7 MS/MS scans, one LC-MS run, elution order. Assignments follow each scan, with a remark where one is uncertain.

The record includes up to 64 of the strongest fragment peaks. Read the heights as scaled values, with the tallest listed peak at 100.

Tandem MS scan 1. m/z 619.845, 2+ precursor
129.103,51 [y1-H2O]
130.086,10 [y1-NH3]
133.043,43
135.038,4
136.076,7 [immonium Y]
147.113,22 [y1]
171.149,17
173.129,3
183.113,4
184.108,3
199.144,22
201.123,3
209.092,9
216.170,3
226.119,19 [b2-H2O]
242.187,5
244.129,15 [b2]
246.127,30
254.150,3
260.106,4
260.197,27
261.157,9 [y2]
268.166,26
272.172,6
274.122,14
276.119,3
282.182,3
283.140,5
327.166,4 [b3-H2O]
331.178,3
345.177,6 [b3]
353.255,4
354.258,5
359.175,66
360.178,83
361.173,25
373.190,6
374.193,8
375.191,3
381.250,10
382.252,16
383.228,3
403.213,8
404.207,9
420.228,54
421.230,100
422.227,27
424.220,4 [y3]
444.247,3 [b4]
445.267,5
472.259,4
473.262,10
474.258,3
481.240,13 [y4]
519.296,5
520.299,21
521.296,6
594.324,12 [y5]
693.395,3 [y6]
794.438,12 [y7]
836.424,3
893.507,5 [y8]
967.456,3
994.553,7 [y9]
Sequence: DKTVTVIGYNK selected as M+1
Confidence: confident
Modifications: none
Chemical formula: C55H92N14O18
Theoretical neutral mass: 1236.6714 Da
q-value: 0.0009
Neutral mass: 1237.675 Da (M+1 peak)

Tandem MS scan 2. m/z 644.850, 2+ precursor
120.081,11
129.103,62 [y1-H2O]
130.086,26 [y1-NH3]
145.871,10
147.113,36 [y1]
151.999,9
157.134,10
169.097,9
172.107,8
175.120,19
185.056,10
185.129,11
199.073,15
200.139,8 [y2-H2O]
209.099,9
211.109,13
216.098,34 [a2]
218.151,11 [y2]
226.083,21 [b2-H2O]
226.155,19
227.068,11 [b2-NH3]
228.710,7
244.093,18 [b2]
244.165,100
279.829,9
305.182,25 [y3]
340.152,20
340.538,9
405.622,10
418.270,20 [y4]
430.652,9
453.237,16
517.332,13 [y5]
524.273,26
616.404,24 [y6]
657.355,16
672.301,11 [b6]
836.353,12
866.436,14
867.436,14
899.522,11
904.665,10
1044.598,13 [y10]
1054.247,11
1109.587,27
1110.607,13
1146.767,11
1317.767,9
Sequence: NENSQVVVISAK selected as M+1
Confidence: confident
Modifications: none
Chemical formula: C54H94N16O20
Theoretical neutral mass: 1286.6830 Da
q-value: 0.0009
Neutral mass: 1287.685 Da (M+1 peak)

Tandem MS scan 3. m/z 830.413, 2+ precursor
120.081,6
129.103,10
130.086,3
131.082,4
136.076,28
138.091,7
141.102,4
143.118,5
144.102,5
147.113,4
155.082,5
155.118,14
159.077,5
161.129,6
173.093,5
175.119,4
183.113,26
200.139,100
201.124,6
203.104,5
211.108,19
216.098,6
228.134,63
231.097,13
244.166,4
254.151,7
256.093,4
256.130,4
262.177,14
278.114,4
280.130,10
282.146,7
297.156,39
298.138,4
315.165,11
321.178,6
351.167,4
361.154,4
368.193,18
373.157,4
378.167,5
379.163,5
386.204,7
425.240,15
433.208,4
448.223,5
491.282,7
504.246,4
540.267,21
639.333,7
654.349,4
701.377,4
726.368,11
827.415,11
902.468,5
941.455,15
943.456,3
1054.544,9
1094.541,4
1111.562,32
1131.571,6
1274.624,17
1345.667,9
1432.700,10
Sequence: unassigned
Neutral mass: 1658.811 Da

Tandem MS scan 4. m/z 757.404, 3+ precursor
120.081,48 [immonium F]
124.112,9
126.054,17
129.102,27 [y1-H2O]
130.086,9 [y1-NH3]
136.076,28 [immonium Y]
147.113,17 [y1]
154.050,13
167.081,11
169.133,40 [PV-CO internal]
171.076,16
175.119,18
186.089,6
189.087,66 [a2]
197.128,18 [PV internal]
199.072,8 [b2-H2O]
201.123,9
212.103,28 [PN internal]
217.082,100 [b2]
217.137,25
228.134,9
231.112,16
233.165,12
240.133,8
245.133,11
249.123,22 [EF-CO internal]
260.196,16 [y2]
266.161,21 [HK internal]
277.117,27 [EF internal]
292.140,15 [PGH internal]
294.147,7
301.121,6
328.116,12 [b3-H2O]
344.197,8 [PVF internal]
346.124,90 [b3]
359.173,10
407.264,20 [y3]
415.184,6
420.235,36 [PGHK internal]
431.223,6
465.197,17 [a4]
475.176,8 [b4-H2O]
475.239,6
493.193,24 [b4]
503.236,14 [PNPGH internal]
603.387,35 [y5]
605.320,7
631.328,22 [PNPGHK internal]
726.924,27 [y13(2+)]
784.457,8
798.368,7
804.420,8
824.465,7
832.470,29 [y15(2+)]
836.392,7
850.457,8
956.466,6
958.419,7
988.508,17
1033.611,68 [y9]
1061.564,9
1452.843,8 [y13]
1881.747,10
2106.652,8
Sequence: SEEFIPNPGHKPGYLPVFLK selected as M+1
Confidence: confident
Modifications: none
Chemical formula: C109H161N25O28
Theoretical neutral mass: 2268.1943 Da
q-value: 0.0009
Neutral mass: 2269.190 Da (M+1 peak)

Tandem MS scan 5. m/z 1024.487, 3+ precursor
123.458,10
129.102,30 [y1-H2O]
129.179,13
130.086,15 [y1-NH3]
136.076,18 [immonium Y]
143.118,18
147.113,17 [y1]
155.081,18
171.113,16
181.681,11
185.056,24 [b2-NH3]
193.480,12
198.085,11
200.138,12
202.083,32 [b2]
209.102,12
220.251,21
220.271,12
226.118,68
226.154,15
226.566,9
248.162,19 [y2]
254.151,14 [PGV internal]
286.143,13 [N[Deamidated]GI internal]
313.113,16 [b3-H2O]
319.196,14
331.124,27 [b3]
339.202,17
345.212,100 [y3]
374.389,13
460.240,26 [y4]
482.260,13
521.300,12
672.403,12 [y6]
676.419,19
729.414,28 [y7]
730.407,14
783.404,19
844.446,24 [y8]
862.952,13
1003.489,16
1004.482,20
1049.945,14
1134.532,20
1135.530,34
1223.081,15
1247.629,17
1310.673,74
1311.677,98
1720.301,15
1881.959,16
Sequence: NSEPGVGYDVLTDKYVNM[Oxidation]IDN[Deamidated]GIVDPTK selected as M+1
Confidence: probable
Modifications: oxidation on M18 and deamidation on N21
Chemical formula: C133H208N32O49S
Theoretical neutral mass: 3069.4489 Da
Neutral mass: 3070.439 Da (M+1 peak)

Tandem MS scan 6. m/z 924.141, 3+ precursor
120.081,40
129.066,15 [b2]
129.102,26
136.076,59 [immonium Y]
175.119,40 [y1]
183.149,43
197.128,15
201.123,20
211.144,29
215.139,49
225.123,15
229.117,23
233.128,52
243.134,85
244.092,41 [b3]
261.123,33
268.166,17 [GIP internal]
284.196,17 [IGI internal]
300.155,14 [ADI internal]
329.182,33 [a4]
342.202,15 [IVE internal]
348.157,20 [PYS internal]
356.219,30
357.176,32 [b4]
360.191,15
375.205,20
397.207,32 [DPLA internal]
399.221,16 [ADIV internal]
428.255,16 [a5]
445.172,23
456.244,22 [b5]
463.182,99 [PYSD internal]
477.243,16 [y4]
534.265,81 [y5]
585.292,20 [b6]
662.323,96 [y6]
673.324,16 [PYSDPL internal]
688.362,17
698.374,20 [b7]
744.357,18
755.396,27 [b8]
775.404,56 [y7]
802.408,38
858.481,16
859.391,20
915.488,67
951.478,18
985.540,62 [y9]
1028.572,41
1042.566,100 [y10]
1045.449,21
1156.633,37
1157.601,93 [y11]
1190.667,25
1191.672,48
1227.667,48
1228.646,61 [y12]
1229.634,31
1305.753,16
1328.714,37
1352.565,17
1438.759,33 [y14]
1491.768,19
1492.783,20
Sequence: GADIVEIGIPYSDPLADGPIIQGSSQR selected as M+2
Confidence: confident
Modifications: none
Chemical formula: C121H194N32O42
Theoretical neutral mass: 2767.4028 Da
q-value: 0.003
Neutral mass: 2769.401 Da (M+2 peak)

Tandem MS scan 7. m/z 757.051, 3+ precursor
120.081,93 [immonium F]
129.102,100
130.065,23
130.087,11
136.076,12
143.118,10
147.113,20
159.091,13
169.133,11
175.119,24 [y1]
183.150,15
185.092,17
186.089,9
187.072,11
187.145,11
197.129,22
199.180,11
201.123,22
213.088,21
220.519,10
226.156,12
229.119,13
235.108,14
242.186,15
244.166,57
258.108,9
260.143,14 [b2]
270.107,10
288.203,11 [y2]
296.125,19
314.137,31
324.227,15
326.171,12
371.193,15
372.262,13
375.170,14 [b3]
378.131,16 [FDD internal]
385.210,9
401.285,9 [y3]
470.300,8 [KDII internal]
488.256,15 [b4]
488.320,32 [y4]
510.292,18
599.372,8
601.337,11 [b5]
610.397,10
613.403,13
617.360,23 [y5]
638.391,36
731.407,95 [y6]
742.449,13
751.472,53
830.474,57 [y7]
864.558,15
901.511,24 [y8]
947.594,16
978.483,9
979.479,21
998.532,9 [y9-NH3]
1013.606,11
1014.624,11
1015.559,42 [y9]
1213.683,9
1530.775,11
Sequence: MKDIIFDDFQNAVNESLLR selected as M+1
Confidence: confident
Modifications: none
Chemical formula: C100H158N26O32S
Theoretical neutral mass: 2267.1256 Da
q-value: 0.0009
Neutral mass: 2268.131 Da (M+1 peak)

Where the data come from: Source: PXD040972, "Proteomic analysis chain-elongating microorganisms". Sample details: organism: Clostridium kluyveri-dominated enrichment culture; material: cell pellet; medium: mineral medium. The protease used was trypsin. Acquisition: HCD on Q Exactive.